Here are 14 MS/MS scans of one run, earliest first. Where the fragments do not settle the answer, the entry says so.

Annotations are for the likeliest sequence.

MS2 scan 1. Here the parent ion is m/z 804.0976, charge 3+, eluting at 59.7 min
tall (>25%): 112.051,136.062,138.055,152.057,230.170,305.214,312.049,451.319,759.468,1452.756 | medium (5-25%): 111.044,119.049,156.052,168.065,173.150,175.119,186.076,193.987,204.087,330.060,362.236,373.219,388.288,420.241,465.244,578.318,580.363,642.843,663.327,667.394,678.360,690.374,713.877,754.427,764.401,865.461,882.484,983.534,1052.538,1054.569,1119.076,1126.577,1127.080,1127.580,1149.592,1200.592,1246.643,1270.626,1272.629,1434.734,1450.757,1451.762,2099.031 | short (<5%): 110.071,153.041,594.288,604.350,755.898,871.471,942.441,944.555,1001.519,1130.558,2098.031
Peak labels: 451.319 = y1 +K(+304.21); 580.363 = y2 +E; 667.394 = y3 +S; 754.427 = y4 +S; 882.484 = y5 +Q; 983.534 = y6 +T; 1054.569 = y7 +A; 465.244 = b1 +(+304.21)-C(+57.02); 594.288 = b2 +E; 578.318 = b4++ +K(+304.21)E; 642.843 = b5++ +E; 678.360 = b6++ +A; 713.877 = b7++ +A; 764.401 = b8++ +T; 865.461 = y5-NH3; 305.214 = whole tag
Possible identities:
1) (+304.21)-C(+57.02)EK(+304.21)EEAATQSSEK(+304.21) selected as M+1 [firm]

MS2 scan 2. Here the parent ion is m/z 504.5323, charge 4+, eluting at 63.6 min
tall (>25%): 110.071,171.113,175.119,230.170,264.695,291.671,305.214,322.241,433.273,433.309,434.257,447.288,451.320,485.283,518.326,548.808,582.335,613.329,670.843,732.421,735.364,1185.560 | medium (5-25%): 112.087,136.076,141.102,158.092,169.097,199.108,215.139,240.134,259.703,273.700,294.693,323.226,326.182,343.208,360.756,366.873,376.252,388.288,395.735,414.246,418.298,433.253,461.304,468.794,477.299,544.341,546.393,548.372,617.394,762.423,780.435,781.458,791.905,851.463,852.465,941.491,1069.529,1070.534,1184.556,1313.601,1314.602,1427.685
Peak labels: 175.119 = y1 +R; 360.756 = y3++ +LK(+304.21); 468.794 = y5++ +SE; 548.808 = y6++ +C(+57.02); 613.329 = y7++ +E; 670.843 = y8++ +D; 735.364 = y9++ +E; 791.905 = y10++ +L; 546.393 = b2 +K(+304.21)L; 273.700 = b2++; 395.735 = b4++ +ED; 158.092 = y1-NH3; 264.695 = b2-H2O++; 112.087 = imm. R-NH3; 305.214 = whole tag
Possible identities:
1) K(+304.21)LEDEC(+57.02)SELK(+304.21)R [firm]

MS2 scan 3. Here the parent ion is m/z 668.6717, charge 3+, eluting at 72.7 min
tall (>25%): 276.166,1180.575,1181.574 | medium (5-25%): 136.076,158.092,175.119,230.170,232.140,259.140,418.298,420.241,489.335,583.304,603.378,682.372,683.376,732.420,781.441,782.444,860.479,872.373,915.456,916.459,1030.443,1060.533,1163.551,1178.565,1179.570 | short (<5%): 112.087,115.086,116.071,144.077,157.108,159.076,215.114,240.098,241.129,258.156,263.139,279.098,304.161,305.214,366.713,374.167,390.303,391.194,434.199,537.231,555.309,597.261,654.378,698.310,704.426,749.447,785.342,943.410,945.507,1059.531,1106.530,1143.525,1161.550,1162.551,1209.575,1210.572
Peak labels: 175.119 = y1 +R; 232.140 = y2 +G; 434.199 = y4 +SD; 597.261 = y5 +Y; 698.310 = y6 +T; 785.342 = y7 +S; 872.373 = y8 +S; 943.410 = y9 +A; 1030.443 = y10 +S; 1143.525 = y11 +I; 418.298 = b1 +(+304.21)-I; 489.335 = b2 +A; 603.378 = b3 +N; 732.420 = b4 +E; 860.479 = b5 +Q; 157.108 = y1-H2O; 158.092 = y1-NH3; 215.114 = y2-NH3; 390.303 = a1; 704.426 = a4; 112.087 = imm. R-NH3; 136.076 = imm. Y; 305.214 = whole tag
Possible identities:
1) (+304.21)-IANEQISASSTYSDGR selected as M+1 [firm]

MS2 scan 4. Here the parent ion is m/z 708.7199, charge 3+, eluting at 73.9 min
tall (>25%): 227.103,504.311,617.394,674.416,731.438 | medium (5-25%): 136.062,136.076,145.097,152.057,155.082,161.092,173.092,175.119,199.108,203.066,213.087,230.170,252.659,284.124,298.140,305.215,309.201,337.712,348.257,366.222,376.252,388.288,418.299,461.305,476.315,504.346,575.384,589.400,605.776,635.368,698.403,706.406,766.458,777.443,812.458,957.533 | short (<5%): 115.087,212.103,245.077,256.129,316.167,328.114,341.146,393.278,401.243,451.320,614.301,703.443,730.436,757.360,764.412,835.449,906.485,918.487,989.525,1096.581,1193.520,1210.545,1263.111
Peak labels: 161.092 = y2 +AA; 1096.581 = y8; 376.252 = b1 +(+304.21)-A; 504.311 = b2 +Q; 617.394 = b3 +L; 674.416 = b4 +G; 731.438 = b5 +G; 957.533 = b7 +PE; 766.458 = b10++ +AAK(+304.21); 348.257 = a1; 476.315 = a2; 589.400 = a3; 703.443 = a5; 145.097 = int TA-CO; 155.082 = int GP; 173.092 = int TA; 199.108 = int PE-CO; 203.066 = int SD; 212.103 = int GGP; 227.103 = int PE; 245.077 = int DE; 284.124 = int GPE; 298.140 = int PEA; 341.146 = int GGPE; 504.346 = int AK(+304.21); 575.384 = int AAK(+304.21); 635.368 = int K(+304.21)SD; 706.406 = int AK(+304.21)SD; 764.412 = int K(+304.21)SDE; 305.215 = whole tag
Possible identities:
1) (+304.21)-AQLGGPEAAK(+304.21)SDETAA [firm]
Peptide ends: one end was not made by the enzyme

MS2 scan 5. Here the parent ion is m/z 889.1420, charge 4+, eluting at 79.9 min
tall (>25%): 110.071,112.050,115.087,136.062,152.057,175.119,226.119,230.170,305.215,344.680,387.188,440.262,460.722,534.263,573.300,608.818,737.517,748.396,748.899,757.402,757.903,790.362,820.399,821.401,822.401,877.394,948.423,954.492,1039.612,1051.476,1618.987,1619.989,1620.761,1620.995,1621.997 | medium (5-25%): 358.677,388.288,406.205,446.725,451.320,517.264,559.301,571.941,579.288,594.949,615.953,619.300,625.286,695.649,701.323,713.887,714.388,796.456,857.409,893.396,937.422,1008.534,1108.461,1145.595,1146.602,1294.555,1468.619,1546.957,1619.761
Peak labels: 175.119 = y1 +R; 619.300 = y5; 790.362 = y7 +GN; 877.394 = y8 +S; 948.423 = y9 +A; 1108.461 = y10 +C(+57.02); 579.288 = b2 +(+304.21)-C(+57.02)N; 358.677 = b3++ +H; 387.188 = b4++ +G; 460.722 = b5++ +F; 517.264 = b6++ +I; 1146.602 = b7 +L; 857.409 = b12++; 571.941 = b12+++; 937.422 = b13++ +C(+57.02); 625.286 = b13+++; 1051.476 = b15++ +ID; 701.323 = b15+++; 1294.555 = b19-NH3++; 110.071 = imm. H; 305.215 = whole tag
Possible identities:
1) (+304.21)-C(+57.02)NHGFILSHNNDC(+57.02)IDVDEC(+57.02)ASGNGNLC(+57.02)R selected as M+1 [firm]

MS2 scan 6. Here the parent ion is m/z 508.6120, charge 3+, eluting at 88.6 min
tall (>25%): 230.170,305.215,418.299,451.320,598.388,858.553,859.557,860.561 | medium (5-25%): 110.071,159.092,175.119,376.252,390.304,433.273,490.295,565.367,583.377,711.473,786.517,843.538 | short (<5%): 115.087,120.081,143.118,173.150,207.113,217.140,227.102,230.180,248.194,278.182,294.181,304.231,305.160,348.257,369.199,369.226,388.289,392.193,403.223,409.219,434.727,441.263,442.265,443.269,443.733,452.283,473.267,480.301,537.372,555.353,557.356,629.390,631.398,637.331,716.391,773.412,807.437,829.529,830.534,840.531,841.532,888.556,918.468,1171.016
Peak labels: 175.119 = y1 +R; 409.219 = y3 +SF; 637.331 = y5 +EV; 807.437 = y7 +GL; 433.273 = b1 +(+304.21)-Q; 490.295 = b2 +G; 716.391 = b4 +PE; 773.412 = b5 +G; 305.160 = y2-NH3; 392.193 = y3-NH3; 918.468 = y8-H2O; 473.267 = b2-NH3; 120.081 = imm. F; 305.215 = whole tag
Possible identities:
1) (+304.21)-QGPEGLEVSFR selected as M+1 [good]

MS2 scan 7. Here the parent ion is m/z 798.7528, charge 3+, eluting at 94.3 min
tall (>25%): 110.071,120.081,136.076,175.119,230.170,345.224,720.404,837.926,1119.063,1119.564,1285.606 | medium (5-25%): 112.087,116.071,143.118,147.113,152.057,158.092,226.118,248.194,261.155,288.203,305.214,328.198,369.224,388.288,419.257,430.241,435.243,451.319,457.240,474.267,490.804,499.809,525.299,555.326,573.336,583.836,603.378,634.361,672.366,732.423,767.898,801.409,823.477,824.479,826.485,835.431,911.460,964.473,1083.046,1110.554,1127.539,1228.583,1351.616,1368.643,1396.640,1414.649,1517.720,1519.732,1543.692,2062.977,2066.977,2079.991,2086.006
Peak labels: 175.119 = y1 +R; 288.203 = y2 +L; 345.224 = y3 +G; 474.267 = y4 +E; 573.336 = y5 +V; 720.404 = y6 +F; 835.431 = y7 +D; 964.473 = y8 +E; 1127.539 = y9 +Y; 1228.583 = y10 +T; 1285.606 = y11 +G; 1414.649 = y12 +Q(+0.98); 1543.692 = y13 +E; 419.257 = b1 +(+304.21)-N; 490.804 = b3++ +K(+304.21)E; 555.326 = b4++ +Q(+0.98); 583.836 = b5++ +G; 634.361 = b6++ +T; 837.926 = b9++ +YED; 911.460 = b10++ +F; 158.092 = y1-NH3; 328.198 = y3-NH3; 457.240 = y4-NH3; 1396.640 = y12-H2O; 112.087 = imm. R-NH3; 120.081 = imm. F; 136.076 = imm. Y; 305.214 = whole tag
Possible identities:
1) (+304.21)-NK(+304.21)EQ(+0.98)GTYEDFVEGLR [firm]

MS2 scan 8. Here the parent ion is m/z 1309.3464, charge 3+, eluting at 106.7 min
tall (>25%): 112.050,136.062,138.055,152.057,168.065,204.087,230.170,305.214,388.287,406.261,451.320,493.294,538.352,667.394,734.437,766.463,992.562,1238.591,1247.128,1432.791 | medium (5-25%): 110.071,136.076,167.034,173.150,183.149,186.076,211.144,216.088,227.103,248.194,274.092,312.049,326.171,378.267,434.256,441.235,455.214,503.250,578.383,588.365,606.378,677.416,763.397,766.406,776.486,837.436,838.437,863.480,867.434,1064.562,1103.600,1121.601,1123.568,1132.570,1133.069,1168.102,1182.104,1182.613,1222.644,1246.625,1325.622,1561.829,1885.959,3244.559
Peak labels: 451.320 = y1 +K(+304.21); 538.352 = y2 +S; 667.394 = y3 +E; 766.463 = y4 +V; 992.562 = y6 +PE; 1121.601 = y7 +E; 1222.644 = y8 +T; 1432.791 = y10 +PI; 1561.829 = y11 +E; 406.261 = b1 +(+304.21)-T; 493.294 = b2 +S; 606.378 = b3 +L; 734.437 = b4 +Q; 863.480 = b5 +E; 1123.568 = b7 +EM; 1238.591 = b8 +D; 1325.622 = b9 +S; 1132.570 = b15++; 1182.104 = b16++ +V; 1246.625 = b17++ +E; 1103.600 = y7-H2O; 588.365 = b3-H2O; 378.267 = a1; 578.383 = a3; 183.149 = int PI-CO; 211.144 = int PI; 227.103 = int EP; 326.171 = int VEP; 441.235 = int EPIT; 455.214 = int EPEV; 305.214 = whole tag; 1133.069 = b15++ isotope; 1182.613 = b16++ isotope; 1247.128 = b17++ isotope
Possible identities:
1) (+304.21)-TSLQEEMDSFSGSQK(+304.21)VEPITEPEVESK(+304.21) selected as M+2 [firm]

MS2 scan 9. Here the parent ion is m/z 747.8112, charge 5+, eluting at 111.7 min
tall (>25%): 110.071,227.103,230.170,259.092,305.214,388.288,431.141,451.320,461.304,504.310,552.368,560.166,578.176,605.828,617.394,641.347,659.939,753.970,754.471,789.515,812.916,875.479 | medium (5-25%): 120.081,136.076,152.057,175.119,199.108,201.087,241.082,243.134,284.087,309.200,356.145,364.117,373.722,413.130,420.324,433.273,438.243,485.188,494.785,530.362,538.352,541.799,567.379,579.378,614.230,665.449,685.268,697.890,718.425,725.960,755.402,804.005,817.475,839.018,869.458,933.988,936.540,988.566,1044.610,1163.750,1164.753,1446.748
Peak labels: 451.320 = y1 +K(+304.21); 579.378 = y2 +Q; 789.515 = y4 +PL; 659.939 = y6++ +PK(+304.21); 753.970 = y8++ +GM; 839.018 = y10++ +AV; 433.273 = b1 +(+304.21)-Q; 504.310 = b2 +A; 617.394 = b3 +I; 875.479 = b5 +EE; 988.566 = b6 +L; 356.145 = int EPE; 485.188 = int EPEE; 614.230 = int PEEEE; 685.268 = int PEEEEA; 718.425 = int GMPK(+304.21); 305.214 = whole tag; 754.471 = y8++ isotope
Possible identities:
1) (+304.21)-QAIEELEGAAEPEEEEAVGMPK(+304.21)PLQK(+304.21) [good]

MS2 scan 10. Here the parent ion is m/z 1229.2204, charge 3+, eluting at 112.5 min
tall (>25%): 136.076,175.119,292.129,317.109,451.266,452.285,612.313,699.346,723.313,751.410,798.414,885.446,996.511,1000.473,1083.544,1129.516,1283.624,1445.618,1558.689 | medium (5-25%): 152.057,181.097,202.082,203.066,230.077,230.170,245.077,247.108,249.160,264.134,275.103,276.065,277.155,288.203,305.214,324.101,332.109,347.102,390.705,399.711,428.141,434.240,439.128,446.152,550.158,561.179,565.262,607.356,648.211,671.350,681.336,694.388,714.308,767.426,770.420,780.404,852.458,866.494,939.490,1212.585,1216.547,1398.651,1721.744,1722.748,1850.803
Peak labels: 175.119 = y1 +R; 767.426 = b4; 866.494 = b5 +V; 264.134 = y5-H2O++; 305.214 = whole tag
Possible identities:
1) (+304.21)-SFVEVNEEGTEAAAASSC(+57.02)FVVAEC(+57.02)C(+57.02)MESGPR selected as M+1 [tentative]
2) (+304.21)-SFVEVN(+0.98)EEGTEAAAASSC(+57.02)FVVAEC(+57.02)C(+57.02)MESGPR [speculative]
Deamidation and a 13C precursor both add about 1 Da.

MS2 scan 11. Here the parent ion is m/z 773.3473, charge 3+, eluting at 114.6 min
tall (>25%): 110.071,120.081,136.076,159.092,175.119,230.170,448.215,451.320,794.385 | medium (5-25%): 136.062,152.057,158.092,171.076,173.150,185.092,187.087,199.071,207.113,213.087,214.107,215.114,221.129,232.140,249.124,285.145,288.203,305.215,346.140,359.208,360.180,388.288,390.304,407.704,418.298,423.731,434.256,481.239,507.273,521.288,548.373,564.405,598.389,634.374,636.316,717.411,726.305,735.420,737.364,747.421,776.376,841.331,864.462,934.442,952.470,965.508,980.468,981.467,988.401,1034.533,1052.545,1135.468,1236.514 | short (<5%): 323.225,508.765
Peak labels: 175.119 = y1 +R; 232.140 = y2 +G; 448.215 = y4 +SE; 726.305 = y6 +YD; 841.331 = y7 +D; 988.401 = y8 +F; 1135.468 = y9 +F; 1236.514 = y10 +T; 507.273 = b2 +(+304.21)-SD; 636.316 = b3 +E; 737.364 = b4 +T; 794.385 = b5 +G; 980.468 = b6 +W; 158.092 = y1-NH3; 215.114 = y2-NH3; 776.376 = b5-H2O; 952.470 = a6; 221.129 = int TF-CO; 249.124 = int TF; 120.081 = imm. F; 136.076 = imm. Y; 159.092 = imm. W; 305.215 = whole tag; 981.467 = b6 isotope
Possible identities:
1) (+304.21)-SDETGWTTFFDYDSEGR selected as M+1 [firm]

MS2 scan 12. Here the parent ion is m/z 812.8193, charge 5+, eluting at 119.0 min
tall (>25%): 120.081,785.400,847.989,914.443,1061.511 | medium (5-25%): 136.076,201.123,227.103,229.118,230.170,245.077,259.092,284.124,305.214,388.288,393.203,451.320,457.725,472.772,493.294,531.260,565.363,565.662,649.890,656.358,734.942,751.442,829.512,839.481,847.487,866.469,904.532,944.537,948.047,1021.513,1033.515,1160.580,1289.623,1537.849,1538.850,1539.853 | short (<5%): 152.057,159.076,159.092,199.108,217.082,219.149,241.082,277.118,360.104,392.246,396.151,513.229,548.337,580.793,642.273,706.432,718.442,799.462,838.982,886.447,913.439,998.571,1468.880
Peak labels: 451.320 = y1 +K(+304.21); 565.363 = y2 +N; 751.442 = y3 +W; 866.469 = y4 +D; 649.890 = y5++ +K(+304.21); 706.432 = y6++ +L; 1468.880 = y7 +G; 734.942 = y7++; 799.462 = y8++ +E; 847.989 = y9++ +P; 565.662 = y9+++; 904.532 = y10++ +L; 948.047 = y11++ +S; 998.571 = y12++ +T; 392.246 = b1 +(+304.21)-S; 493.294 = b2 +T; 656.358 = b3 +Y; 785.400 = b4 +E; 914.443 = b5 +E; 1061.511 = b6 +F; 1160.580 = b7 +V; 1289.623 = b8 +E; 548.337 = y2-NH3; 838.982 = y9-H2O++; 839.481 = y9-NH3++; 886.447 = a5; 1033.515 = a6; 159.076 = int GT; 199.108 = int PE-CO; 201.123 = int SL; 217.082 = int DT; 227.103 = int PE; 229.118 = int VE; 241.082 = int EE-H2O; 245.077 = int DE; 259.092 = int EE; 277.118 = int EF; 284.124 = int PEG; 360.104 = int DED; 718.442 = int GLK(+304.21)D; 829.512 = int PEGLK(+304.21); 944.537 = int PEGLK(+304.21)D; 120.081 = imm. F; 136.076 = imm. Y; 159.092 = imm. W; 305.214 = whole tag
Possible identities:
1) (+304.21)-STYEEFVEGTGSLDEDTSLPEGLK(+304.21)DWNK(+304.21) selected as M+1 [firm]

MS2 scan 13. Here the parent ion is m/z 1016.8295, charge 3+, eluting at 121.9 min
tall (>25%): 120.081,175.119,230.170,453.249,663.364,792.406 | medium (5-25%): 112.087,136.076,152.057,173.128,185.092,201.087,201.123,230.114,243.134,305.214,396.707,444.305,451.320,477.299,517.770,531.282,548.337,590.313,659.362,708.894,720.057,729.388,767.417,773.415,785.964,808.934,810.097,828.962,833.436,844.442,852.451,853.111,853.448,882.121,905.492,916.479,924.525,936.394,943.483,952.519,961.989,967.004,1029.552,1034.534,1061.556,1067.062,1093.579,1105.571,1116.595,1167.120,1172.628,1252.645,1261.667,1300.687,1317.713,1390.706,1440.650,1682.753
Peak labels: 936.394 = y9; 1440.650 = y14; 1682.753 = y18; 477.299 = b2 +(+304.21)-TA; 548.337 = b3 +A; 663.364 = b4 +D; 792.406 = b5 +E; 905.492 = b6 +L; 1034.534 = b7 +E; 1105.571 = b8 +A; 1252.645 = b9 +F; 243.134 = y2-H2O; 112.087 = imm. R-NH3; 120.081 = imm. F; 136.076 = imm. Y; 305.214 = whole tag
Possible identities:
1) (+304.21)-TAADELEAFLGGGAPGGRHPGGGDYEEL selected as M+1 [good]

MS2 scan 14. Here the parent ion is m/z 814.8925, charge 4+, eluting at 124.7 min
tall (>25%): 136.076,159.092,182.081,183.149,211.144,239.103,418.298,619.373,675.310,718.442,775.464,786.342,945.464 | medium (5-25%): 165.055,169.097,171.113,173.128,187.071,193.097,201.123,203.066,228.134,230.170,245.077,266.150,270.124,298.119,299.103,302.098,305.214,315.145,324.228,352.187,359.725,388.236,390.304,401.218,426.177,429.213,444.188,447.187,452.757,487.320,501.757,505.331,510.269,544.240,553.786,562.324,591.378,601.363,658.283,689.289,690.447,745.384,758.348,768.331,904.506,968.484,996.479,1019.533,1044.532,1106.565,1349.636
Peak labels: 182.081 = y1 +Y; 239.103 = y2 +G; 352.187 = y3 +L; 562.324 = y5 +PI; 418.298 = b1 +(+304.21)-I; 505.331 = b2 +S; 619.373 = b3 +N; 718.442 = b4 +V; 775.464 = b5 +G; 904.506 = b6 +E; 1019.533 = b7 +D; 1106.565 = b8 +S; 487.320 = b2-H2O; 601.363 = b3-H2O; 1349.636 = b10-H2O; 390.304 = a1; 591.378 = a3; 690.447 = a4; 169.097 = int PA; 171.113 = int LG; 173.128 = int TV-CO; 183.149 = int PI-CO; 187.071 = int GE; 201.123 = int TV; 203.066 = int DS; 211.144 = int PI; 228.134 = int VQ; 245.077 = int ED; 266.150 = int PPA; 302.098 = int GED; 315.145 = int QW; 324.228 = int PIL; 426.177 = int QWE-H2O; 429.213 = int PPAY; 444.188 = int QWE; 447.187 = int PAYD; 544.240 = int PPAYD; 136.076 = imm. Y; 159.092 = imm. W; 305.214 = whole tag
Possible identities:
1) (+304.21)-ISNVGEDSC(+57.02)TVQWEPPAYDGGQPILGY [good]
Peptide ends: one end was not made by the enzyme

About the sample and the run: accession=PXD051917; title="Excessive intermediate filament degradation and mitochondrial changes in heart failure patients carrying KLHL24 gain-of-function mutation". Sampled organism(s): Homo sapiens. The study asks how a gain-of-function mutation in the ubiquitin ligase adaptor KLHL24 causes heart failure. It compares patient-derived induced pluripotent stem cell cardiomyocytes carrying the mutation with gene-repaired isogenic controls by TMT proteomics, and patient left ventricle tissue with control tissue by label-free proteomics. Protein digestion was performed with trypsin. Instrument: Orbitrap Exploris 480, HCD.